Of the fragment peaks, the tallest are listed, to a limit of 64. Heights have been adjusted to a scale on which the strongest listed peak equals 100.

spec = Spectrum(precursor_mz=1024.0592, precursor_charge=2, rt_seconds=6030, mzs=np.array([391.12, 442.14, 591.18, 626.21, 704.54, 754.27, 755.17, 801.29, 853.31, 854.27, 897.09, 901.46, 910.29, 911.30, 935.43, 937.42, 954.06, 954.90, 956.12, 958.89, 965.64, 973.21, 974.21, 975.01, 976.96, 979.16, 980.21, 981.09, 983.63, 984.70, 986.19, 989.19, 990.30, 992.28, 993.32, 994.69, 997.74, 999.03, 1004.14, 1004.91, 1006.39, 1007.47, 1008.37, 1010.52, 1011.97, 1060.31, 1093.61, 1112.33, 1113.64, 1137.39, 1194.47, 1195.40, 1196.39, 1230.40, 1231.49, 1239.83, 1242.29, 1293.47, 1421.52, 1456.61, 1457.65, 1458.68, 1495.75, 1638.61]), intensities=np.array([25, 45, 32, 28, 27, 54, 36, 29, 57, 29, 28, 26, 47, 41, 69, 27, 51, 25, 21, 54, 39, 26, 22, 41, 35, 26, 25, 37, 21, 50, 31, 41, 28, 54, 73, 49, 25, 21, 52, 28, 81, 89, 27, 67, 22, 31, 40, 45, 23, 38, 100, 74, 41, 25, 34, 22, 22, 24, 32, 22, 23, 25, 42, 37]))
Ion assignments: 391.12 (y3); 591.18 (y5); 626.21 (b6); 704.54 (y6); 754.27 (b8); 853.31 (b9); 854.27 (b9 iso1); 910.29 (b10); 935.43 (y8); 1006.39 (y9); 1112.33 (b12); 1137.39 (y10); 1194.47 (y11); 1195.40 (y11 iso1); 1293.47 (y12); 1421.52 (y14); 1456.61 (b15); 1457.65 (b15 iso1)
Peptide matches:
* [Carbamidomethyl]-ITVVGVGAVGMAC[Carbamidomethyl]AISILMK | 0.40
* another sequence or form | 0.60

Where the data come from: Digestion protease: trypsin. Fragmented by CID. Fragments were measured at unit resolution, so match them within 0.5 m/z.